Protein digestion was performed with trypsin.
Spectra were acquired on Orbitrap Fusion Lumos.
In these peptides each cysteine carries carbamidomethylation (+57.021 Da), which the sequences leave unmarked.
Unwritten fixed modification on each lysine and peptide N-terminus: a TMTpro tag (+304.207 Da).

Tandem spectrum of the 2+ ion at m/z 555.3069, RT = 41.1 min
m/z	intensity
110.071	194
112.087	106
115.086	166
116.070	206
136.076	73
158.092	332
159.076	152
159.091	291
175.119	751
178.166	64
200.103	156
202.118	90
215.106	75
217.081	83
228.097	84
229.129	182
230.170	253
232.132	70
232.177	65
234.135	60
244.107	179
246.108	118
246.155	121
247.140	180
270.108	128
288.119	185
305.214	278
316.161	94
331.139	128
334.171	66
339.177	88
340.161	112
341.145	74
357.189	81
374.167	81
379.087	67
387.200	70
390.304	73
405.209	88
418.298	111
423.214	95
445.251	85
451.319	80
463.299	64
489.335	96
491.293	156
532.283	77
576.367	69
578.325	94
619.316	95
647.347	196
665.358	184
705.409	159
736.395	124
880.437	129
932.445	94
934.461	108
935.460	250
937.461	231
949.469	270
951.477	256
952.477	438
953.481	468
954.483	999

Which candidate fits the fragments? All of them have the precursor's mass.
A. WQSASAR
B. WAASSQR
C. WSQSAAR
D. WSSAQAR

Candidate D, WSSAQAR. Matches among the b and y ions: 4 for A, 3 for B, 6 for C and 9 for D.

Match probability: 99%
Marked peaks: immonium R-NH3 112.087; y1-NH3 158.092; immonium W 159.091; y1 175.119; int SSA-H2O 228.097; y2-NH3 229.129; int SSA 246.108; y2 246.155; cleaved tag 305.214; y3-NH3 357.189; int SSAQ 374.167; y4 445.251; a1 463.299; b1 491.293; y5 532.283; b2 578.325; y6 619.316; b3-H2O 647.347; b3 665.358; b4 736.395